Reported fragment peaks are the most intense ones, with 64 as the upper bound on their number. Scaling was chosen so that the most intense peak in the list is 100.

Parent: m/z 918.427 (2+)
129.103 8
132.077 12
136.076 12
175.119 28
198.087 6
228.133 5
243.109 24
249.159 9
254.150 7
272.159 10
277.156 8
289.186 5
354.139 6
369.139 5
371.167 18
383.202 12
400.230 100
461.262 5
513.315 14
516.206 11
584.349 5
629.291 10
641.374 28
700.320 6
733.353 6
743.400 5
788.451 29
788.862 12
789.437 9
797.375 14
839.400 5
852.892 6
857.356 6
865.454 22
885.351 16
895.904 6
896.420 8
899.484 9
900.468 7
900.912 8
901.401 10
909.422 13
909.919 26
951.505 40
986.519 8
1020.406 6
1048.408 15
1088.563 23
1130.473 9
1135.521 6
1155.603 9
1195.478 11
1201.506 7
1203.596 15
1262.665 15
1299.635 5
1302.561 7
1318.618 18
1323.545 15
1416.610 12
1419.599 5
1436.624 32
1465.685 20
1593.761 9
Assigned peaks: imm Y (136.076), y_1 (175.119), b_2 (243.109), b_3-NH3 (354.139), b_3 (371.167), y_3-NH3 (383.202), y_3 (400.230), y_4 (513.315), y_5 (584.349), y_6 (641.374), y_12++ (733.353), y_7 (788.451), y_13-NH3++ (788.862), y_13++ (797.375), y_14-NH3++ (852.892), a_7 (857.356), b_7 (885.351), precursor-H2O++ (909.422), precursor-NH3++ (909.919), y_8 (951.505), b_8 (1048.408), y_9 (1088.563), b_9 (1195.478), y_10 (1203.596), y_11 (1318.618), b_11 (1323.545), b_12-NH3 (1419.599), b_12 (1436.624), y_12 (1465.685), y_13 (1593.761)
First choice: (cam)-GQQFDDHYFGAIPQR - 60%; or anything else - 40%
Precursor neutral mass: 1834.839 Da

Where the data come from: The protein sample was treated with trypsin for digestion. Fragment spectra were generated by HCD and measured on Q Exactive.